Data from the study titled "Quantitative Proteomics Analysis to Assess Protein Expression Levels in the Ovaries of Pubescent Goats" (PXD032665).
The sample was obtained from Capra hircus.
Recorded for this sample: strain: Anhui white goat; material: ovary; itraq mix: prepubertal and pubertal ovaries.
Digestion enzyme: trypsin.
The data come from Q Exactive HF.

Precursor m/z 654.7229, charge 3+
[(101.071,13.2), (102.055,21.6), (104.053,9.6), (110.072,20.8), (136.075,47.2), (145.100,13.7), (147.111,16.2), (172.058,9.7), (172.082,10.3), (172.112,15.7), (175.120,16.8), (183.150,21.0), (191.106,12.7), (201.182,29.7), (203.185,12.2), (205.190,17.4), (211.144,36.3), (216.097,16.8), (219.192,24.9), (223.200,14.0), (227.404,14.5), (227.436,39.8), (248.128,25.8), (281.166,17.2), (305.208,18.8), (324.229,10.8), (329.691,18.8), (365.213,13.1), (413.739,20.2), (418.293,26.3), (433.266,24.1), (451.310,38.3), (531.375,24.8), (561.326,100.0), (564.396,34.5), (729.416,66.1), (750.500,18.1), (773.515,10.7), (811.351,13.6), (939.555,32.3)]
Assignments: 101.071 -> imm(Q), 305.208 -> cleaved tag, 324.229 -> internal PLL, 433.266 -> b2, 451.310 -> y1, 561.326 -> b3, 564.396 -> y2, 729.416 -> b5, 750.500 -> y4, 939.555 -> b7
Ranking:
#1 (+304.21)-GAQPAPLLC(+57.02)SVLK(+304.21) (confident, 99%)
Mods: an iTRAQ 8-plex tag on the N-terminus, carbamidomethylation on C9 and an iTRAQ 8-plex tag on K13; Theoretical neutral mass: 1961.1593 Da; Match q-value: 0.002